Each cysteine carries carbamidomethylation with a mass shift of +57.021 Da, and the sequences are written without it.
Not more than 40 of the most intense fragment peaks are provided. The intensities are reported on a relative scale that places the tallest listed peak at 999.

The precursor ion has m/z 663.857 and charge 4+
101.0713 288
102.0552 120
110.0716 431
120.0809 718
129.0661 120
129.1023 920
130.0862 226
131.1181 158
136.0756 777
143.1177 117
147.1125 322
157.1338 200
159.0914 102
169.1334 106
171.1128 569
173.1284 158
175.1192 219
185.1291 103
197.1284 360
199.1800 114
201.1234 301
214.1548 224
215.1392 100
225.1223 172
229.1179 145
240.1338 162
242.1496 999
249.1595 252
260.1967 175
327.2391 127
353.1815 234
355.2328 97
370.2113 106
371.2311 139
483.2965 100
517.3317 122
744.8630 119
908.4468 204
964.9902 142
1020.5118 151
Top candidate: IGALQLQLSQLHEQCSSLEKELK (confidence 90%)
Chemical formula: C114H194N32O38S
Calculated monoisotopic mass: 2651.3953 Da
Share of listed intensity explained: 54%
Source protein: RUN and FYVE domain-containing protein 1 (RUFY1, Q96T51)
Residues: 530-552
Neutral mass: 2651.399 Da
Order not shown by the fragments: I1-G2, L6-Q7, S9-E19, K20-E21
Assigned peaks:
101.0713 288 imm(Q)
102.0552 120 imm(E)
110.0716 431 imm(H)
120.0809 718 none
129.0661 120 none
129.1023 920 y1-18
130.0862 226 y1-17
131.1181 158 none
136.0756 777 none
143.1177 117 a2
147.1125 322 y1
157.1338 200 none
159.0914 102 none
169.1334 106 none
171.1128 569 b2
173.1284 158 none
175.1192 219 none
185.1291 103 none
197.1284 360 none
199.1800 114 none
201.1234 301 none
214.1548 224 a3
215.1392 100 none
225.1223 172 none
229.1179 145 none
240.1338 162 none
242.1496 999 b3
249.1595 252 none
260.1967 175 y2
327.2391 127 a4
353.1815 234 none
355.2328 97 b4
370.2113 106 none
371.2311 139 y3-18
483.2965 100 b5
517.3317 122 y4
744.8630 119 none
908.4468 204 y15^2
964.9902 142 y16^2
1020.5118 151 y17-17^2

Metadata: Sample: Homo sapiens. Sample conditions: material: primary fibroblasts; treatment: untreated control; extract: cytoplasmic fraction; method: LC-MS/MS data-dependent, Q Exactive, label-free. Peptides were generated by digestion with trypsin. Fragmentation method: HCD.